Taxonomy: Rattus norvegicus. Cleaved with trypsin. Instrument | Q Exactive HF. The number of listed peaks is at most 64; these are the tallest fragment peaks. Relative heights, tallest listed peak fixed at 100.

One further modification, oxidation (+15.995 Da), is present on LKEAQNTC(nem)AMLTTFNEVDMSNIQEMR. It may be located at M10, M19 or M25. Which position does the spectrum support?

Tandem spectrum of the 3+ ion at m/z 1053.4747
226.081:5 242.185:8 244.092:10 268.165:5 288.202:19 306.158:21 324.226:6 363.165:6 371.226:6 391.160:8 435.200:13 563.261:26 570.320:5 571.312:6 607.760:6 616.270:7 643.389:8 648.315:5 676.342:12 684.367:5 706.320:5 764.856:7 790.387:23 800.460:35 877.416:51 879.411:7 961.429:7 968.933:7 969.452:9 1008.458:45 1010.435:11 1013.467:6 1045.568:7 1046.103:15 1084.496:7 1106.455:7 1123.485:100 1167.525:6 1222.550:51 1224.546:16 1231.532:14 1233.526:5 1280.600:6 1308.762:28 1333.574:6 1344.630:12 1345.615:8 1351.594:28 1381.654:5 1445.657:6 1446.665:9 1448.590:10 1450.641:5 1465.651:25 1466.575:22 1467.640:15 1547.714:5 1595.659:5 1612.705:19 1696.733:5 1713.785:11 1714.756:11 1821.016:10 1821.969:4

M10 is the modified position, so the peptide reads LKEAQNTC(nem)AM(ox)LTTFNEVDMSNIQEMR. On the basis of y_8 at 1008.458, y_9 at 1123.485 and y_10 at 1222.550, the site that fits is M10, not M19. The fragment evidence, y_7 at 877.416, y_9 at 1123.485 and y_10 at 1222.550, agrees with M10 but not with M25.

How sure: 90%
Peak identities: 1123.49 = y_9; 1222.55 = y_10; 877.42 = y_7; 1008.46 = y_8; 1351.59 = y_11; 563.26 = y_4; 1465.65 = y_12; 790.39 = y_6; 306.16 = y_2; 1612.71 = y_13; 1231.53 = b_10; 435.20 = y_3; 676.34 = y_5; 1344.63 = b_11; 1713.79 = y_14; 244.09 = internal NE; 1448.59 = y_12-NH3; 1446.67 = b_12 13C; 242.19 = b_2; 391.16 = internal FNE; 1084.50 = b_9; 1106.46 = y_9-NH3; 616.27 = b_10++; 764.86 = b_13-H2O++; 968.93 = b_16++; 1013.47 = b_8; 1333.57 = y_11-H2O; 607.76 = b_10-NH3++; 1445.66 = b_12; 363.17 = internal TFN; 371.23 = b_3; 1233.53 = b_21-NH3++; 684.37 = b_6; 1696.73 = y_14-NH3; 570.32 = b_5; 1595.66 = y_13-NH3; 226.08 = internal NE-H2O